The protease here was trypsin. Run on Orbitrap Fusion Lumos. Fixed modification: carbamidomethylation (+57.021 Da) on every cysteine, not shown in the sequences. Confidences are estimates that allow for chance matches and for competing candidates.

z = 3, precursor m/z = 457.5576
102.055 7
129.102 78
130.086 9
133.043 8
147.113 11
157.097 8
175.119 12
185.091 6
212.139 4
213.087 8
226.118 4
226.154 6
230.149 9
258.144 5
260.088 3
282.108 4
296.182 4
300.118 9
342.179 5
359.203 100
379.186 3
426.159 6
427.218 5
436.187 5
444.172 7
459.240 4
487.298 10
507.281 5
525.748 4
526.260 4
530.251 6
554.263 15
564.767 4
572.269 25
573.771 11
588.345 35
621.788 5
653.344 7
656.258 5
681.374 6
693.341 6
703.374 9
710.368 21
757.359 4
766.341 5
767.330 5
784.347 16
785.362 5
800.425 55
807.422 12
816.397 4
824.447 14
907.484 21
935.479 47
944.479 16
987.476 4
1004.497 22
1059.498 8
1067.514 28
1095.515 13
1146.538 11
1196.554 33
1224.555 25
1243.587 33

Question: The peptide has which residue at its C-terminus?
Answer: Residue: lysine (K).

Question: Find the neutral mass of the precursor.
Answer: Mass (neutral) 1369.651 Da, computed as (m/z − 1.00728) × 3.

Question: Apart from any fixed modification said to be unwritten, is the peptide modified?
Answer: No modifications to list.

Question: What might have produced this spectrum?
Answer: RRPGGEGPQCEK
Match confidence: 99%

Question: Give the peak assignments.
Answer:
| m/z | ion |
|---|---|
| 102.055 | imm(E) |
| 129.102 | y(1)-H2O |
| 130.086 | y(1)-NH3 |
| 133.043 | imm(C(cam)) |
| 147.113 | y(1) |
| 258.144 | y(2)-H2O |
| 296.182 | b(2)-NH3 |
| 436.187 | y(3) |
| 459.240 | b(9)-H2O^2 |
| 507.281 | b(5)-NH3 |
| 653.344 | b(6) |
| 693.341 | b(7)-NH3 |
| 710.368 | b(7) |
| 807.422 | b(8) |
| 907.484 | a(9) |
| 935.479 | b(9) |
| 1067.514 | a(10) |
| 1095.515 | b(10) |
| 1196.554 | y(11)-H2O |
| 1224.555 | b(11) |
Likely also present: KPSDGSPDTKPSR/3 at m/z 457.90, with y(1) 175.119, b(2) 226.154, y(3) 359.203, y(4) 487.298, b(6) 572.269, y(5) 588.345, y(6) 703.374, b(8) 784.347, y(7) 800.425, y(9) 944.479, y(11) 1146.538, y(12) 1243.587